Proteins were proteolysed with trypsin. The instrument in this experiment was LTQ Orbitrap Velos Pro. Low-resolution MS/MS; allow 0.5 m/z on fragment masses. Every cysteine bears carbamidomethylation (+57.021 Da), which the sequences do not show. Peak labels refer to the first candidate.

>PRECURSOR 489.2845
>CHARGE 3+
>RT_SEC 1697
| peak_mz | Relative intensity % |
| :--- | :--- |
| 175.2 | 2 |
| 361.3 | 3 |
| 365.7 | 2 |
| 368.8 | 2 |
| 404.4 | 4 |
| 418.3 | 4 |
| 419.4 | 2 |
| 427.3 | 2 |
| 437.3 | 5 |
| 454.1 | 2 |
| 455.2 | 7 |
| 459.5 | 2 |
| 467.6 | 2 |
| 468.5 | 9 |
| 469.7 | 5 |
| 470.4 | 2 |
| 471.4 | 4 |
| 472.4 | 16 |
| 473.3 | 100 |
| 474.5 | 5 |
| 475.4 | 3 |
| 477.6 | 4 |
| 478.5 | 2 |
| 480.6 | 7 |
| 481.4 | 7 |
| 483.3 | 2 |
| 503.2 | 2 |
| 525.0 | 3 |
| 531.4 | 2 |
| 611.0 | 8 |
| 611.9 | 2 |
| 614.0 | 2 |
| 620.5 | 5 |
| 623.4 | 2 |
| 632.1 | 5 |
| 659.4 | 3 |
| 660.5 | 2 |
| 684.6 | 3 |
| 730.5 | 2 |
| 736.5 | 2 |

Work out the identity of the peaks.
368.8: b7 2+; 404.4: b8 2+; 418.3: y4; 468.5: b9 2+; 525.0: b10 2+; 531.4: y5; 623.4: b6; 632.1: b12 2+; 659.4: y6; 730.5: y7; 736.5: b7

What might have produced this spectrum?
  KNEPPGIAQITLGK 0.99

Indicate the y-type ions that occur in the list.
y4, y5, y6 and y7.

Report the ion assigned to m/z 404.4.
The ion observed at m/z 404.4 is b8 2+. It represents the first 8 residues (KNEPPGIA), charge 2+.